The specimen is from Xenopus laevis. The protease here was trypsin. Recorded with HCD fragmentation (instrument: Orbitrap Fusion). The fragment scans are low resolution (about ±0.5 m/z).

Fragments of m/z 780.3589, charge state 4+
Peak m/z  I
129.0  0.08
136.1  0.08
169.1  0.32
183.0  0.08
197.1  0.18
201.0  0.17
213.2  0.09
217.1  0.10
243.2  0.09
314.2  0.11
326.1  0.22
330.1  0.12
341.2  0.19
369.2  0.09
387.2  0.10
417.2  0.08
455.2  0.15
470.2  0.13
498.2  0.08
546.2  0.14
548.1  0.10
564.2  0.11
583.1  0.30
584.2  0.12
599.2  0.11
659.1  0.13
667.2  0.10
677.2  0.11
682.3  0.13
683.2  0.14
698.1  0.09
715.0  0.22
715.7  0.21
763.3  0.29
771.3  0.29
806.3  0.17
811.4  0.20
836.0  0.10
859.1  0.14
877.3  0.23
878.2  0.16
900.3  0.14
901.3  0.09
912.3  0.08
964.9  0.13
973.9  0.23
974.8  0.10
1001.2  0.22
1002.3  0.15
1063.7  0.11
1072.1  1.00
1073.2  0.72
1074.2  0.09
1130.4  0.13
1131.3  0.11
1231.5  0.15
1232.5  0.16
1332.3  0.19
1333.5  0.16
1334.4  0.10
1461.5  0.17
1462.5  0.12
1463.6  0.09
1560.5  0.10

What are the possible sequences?
EAFSEIEAVPVEEQVETTETEATEEHGK
Confidence: 0.99
Not ruled out: none found

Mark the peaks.
341.2 -> y3 +HGK; 470.2 -> y4 +E; 599.2 -> y5 +E; 771.3 -> y7 +AT; 900.3 -> y8 +E; 1001.2 -> y9 +T; 1130.4 -> y10 +E; 1231.5 -> y11 +T; 1461.5 -> y13 +ET; 1560.5 -> y14 +V; 973.9 -> y17²⁺ +EEQ; 1072.1 -> y19²⁺ +PV; 201.0 -> b2 +EA; 564.2 -> b5 +FSE; 677.2 -> b6 +I; 806.3 -> b7 +E; 877.3 -> b8 +A; 129.0 -> y1-H2O; 683.2 -> y6-NH3; 964.9 -> y17-H2O²⁺; 183.0 -> b2-H2O; 330.1 -> b3-H2O; 417.2 -> b4-H2O; 546.2 -> b5-H2O; 659.1 -> b6-H2O; 878.2 -> b8 13C; 901.3 -> y8 13C; 1002.3 -> y9 13C; 1131.3 -> y10 13C; 1462.5 -> y13 13C

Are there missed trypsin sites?
Missed sites: 0.

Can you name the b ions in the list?
b2, b5, b6, b7 and b8.

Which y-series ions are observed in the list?
y3, y4, y5, y7, y8, y9, y10, y11, y13, y14, y17 and y19.